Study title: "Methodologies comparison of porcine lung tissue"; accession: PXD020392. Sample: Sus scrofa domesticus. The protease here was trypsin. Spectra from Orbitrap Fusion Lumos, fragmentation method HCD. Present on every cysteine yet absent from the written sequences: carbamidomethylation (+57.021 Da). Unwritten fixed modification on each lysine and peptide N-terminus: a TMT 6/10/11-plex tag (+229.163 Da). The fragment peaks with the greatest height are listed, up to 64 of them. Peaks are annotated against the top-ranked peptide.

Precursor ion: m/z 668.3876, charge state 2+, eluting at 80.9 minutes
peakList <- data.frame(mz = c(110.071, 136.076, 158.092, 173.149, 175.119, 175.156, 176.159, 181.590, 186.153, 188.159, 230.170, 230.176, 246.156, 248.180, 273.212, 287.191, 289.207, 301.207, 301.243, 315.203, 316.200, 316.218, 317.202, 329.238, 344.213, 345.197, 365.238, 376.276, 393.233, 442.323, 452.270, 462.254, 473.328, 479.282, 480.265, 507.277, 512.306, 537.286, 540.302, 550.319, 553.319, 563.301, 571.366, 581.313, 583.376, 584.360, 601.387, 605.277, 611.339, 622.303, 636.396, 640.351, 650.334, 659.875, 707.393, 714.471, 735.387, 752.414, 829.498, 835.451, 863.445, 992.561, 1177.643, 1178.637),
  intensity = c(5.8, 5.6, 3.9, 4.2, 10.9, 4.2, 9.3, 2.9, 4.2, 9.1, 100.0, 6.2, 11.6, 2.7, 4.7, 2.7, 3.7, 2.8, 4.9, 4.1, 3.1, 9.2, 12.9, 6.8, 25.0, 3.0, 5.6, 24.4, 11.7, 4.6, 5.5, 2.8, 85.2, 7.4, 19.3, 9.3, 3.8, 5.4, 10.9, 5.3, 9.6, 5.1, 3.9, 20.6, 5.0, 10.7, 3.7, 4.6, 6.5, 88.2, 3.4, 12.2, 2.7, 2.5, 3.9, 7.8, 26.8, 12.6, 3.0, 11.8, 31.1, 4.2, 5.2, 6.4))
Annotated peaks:
ion	m/z
y_1 +K	376.276
y_2 +P	473.328
y_3 +Q	601.387
y_4 +L	714.471
y_5 +D	829.498
y_6 +Y	992.561
b_1 +N	344.213
b_2 +Y	507.277
b_3 +D	622.303
b_4 +L	735.387
b_5 +Q	863.445
y_3-H2O	583.376
y_3-NH3	584.360
b_3-NH3	605.277
a_1	316.218
a_2	479.282
a_4	707.393
a_5	835.451
p-NH3++	659.875
imm(Y)	136.076
whole tag	230.170
Peptide candidates:
1) NYDLQPK: very strong, 99%
Elemental formula: C55[13C]8H100N12[15N]2O17; Calculated monoisotopic mass: 1334.7600 Da; Share of listed intensity explained: 62%; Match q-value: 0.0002; Order not shown by the fragments: none